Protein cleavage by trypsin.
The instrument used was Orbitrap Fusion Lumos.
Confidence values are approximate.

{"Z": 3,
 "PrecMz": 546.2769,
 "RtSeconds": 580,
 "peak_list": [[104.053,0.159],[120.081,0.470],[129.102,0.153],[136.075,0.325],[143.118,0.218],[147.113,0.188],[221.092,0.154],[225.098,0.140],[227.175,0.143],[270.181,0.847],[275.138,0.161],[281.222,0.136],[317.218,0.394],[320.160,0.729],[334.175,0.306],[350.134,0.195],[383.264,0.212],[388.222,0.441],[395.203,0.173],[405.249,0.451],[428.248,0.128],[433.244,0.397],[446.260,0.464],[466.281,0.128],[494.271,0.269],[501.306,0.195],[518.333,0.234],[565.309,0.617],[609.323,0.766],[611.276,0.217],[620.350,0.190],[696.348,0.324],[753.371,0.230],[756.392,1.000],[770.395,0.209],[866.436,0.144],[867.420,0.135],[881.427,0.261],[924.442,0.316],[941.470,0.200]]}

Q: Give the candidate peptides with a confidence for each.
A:
  GLSHVAMGQFYEGIK, probability 99%

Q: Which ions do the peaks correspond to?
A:
ion	m/z
M immonium	104.053
F immonium	120.081
y1-H2O	129.102
Y immonium	136.075
a2	143.118
y1	147.113
internal SH	225.098
y3	317.218
internal YEG	350.134
b4	395.203
y4-H2O	428.248
y4	446.260
b5	494.271
b6	565.309
y5	609.323
b7	696.348
b8	753.371
y6	756.392
y7-H2O	866.436
y7-NH3	867.420
b9	881.427
y8-NH3	924.442
y8	941.470

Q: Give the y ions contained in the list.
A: y1, y3, y4, y5, y6 and y8.